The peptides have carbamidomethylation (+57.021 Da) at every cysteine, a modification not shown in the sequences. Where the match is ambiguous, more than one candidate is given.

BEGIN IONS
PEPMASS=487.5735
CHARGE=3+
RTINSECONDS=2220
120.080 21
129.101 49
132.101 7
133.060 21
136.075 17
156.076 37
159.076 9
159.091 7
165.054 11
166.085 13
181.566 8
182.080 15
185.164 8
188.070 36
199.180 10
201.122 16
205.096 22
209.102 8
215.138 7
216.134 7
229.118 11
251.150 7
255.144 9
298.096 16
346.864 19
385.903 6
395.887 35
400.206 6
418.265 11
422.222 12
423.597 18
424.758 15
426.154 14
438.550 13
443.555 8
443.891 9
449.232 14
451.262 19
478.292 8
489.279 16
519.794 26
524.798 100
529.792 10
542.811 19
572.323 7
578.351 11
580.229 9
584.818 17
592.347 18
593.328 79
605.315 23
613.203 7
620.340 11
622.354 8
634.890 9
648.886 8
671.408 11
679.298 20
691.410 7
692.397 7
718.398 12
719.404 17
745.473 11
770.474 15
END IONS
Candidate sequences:
- DCHAEIISRRGF (confidence 99%)
Modifications: only the fixed ones; Theoretical neutral mass: 1459.6990 Da; Mass error: -0.2 ppm; Intensity explained: 37%; Bond coverage: 6 of 11; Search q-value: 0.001; Protein match: Double-stranded RNA-specific adenosine deaminase (ADAR, P55265); Taxon: Homo sapiens; Neutral mass: 1459.699 Da; Stretches of unproven order: I6-G11
Matched peaks: 120.080 (imm. F) | 166.085 (y1) | 205.096 (y2-H2O) | 298.096 (b5-H2O 2+) | 395.887 (y10 3+) | 424.758 (y7 2+) | 449.232 (y11 3+) | 489.279 (y8 2+) | 524.798 (y9 2+) | 584.818 (y10-NH3 2+) | 593.328 (y10 2+) | 605.315 (y5-NH3) | 613.203 (b5) | 718.398 (y6-NH3)

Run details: Sample source (organism): Homo sapiens. Proteolysis: chymotrypsin. These are HCD spectra acquired on Orbitrap Eclipse.